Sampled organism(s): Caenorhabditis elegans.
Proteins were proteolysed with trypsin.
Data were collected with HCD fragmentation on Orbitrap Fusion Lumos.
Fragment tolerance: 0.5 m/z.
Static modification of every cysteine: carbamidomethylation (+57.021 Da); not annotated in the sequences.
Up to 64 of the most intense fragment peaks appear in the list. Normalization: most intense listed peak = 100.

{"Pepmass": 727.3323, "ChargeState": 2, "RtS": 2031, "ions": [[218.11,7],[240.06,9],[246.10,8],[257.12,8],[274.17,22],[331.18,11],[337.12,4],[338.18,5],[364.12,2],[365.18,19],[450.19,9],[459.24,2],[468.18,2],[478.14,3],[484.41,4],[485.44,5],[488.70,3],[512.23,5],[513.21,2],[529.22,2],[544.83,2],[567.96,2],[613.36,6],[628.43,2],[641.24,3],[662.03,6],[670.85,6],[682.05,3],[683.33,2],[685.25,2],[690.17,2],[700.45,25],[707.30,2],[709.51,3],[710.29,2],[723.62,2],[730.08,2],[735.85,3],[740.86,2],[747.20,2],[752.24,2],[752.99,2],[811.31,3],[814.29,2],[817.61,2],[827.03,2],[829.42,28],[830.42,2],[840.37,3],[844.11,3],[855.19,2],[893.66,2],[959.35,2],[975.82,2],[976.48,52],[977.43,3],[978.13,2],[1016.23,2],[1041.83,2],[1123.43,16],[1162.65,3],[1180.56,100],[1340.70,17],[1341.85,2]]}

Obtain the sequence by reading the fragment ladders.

Precursor m/z 727.3323, charge 2+, neutral mass 1452.650 Da.

For the y series, read from the C-terminus and start from water plus a proton (19.018):
y2 338.18: +319.16 = possibly R + Y (order not shown)
y4 613.36: +275.18 = possibly C(+57.02) + D, or F + K/Q, or K/Q + M(+15.99) (order not shown)
y5 700.45: +87.09 = S
y6 829.42: +128.97 = E
y7 976.48: +147.06 = F
y8 1123.43: +146.95 = F
y9 1180.56: +57.13 = G
y10 1340.70: +160.14 = C(+57.02)
Between the last y ion and the whole peptide (MH+): 112.96 = L/I

b-ion series, N-terminus onward, starting at 1.007 (a proton):
b2 274.17: +273.16 = possibly C(+57.02) + L/I, or S + W (order not shown)
b3 331.18: +57.01 = G
b4 478.14: +146.96 = F

Partial sequence: LCGFFES<gap 275.18><gap 319.16>. L is written for L/I.

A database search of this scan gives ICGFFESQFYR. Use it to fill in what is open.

275.18: QF, 275.127 by calculation
319.16: YR, 319.164 by calculation
Whole peptide: calculated 1452.650 Da, measured 1452.650.

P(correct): 0.99
Identified fragments:
  338.18 y2
  613.36 y4
  700.45 y5
  829.42 y6
  976.48 y7
  488.70 y7++
  1123.43 y8
  1180.56 y9
  1340.70 y10
  670.85 y10++
  274.17 b2
  331.18 b3
  478.14 b4
  468.18 y3-NH3
  811.31 y6-H2O
  1162.65 y9-H2O
  257.12 b2-NH3
  246.10 a2
  450.19 a4
  830.42 y6 M+1
  977.43 y7 M+1
  1341.85 y10 M+1